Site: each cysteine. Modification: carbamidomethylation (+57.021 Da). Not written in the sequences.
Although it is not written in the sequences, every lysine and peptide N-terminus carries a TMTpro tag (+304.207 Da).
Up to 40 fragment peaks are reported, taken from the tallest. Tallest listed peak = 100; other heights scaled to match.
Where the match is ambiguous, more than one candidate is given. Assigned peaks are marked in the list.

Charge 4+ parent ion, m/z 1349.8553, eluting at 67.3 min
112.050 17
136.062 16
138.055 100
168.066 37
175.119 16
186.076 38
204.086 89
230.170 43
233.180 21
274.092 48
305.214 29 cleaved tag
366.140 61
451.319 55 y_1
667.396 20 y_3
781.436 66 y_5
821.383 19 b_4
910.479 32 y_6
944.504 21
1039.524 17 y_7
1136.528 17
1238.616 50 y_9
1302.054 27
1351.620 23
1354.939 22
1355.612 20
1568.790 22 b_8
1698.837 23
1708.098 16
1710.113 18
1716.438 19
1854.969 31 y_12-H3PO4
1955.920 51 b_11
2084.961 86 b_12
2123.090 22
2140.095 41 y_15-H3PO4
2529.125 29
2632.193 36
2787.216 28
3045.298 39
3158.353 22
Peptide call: EEEEGEKEEEEEGQEEEEEEDEGVKS(+79.97)DQAEEGGSEK
Reliability: 0.90
Chemical formula: C192[13C]28H344N45[15N]8O100P | Calculated monoisotopic mass: 5395.3902 Da | Precursor mass error: +0.4 ppm | Cleavages seen: 10 of 35 | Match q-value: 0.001 | Protein match: Neurofilament medium polypeptide (Nefm, P12839) | Protein positions: 512-547 | Species: Rattus norvegicus

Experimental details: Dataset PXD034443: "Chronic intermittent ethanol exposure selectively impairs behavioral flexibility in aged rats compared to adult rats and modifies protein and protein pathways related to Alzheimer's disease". Species sampled: Rattus norvegicus. Sample conditions: material: hippocampus; time: aged (70 weeks old at start); extract: phosphopeptide enrichment; tmt mix: ethanol gavage and water gavage rats; fraction: 11. enzyme=trypsin. Which instrument? Q Exactive HF.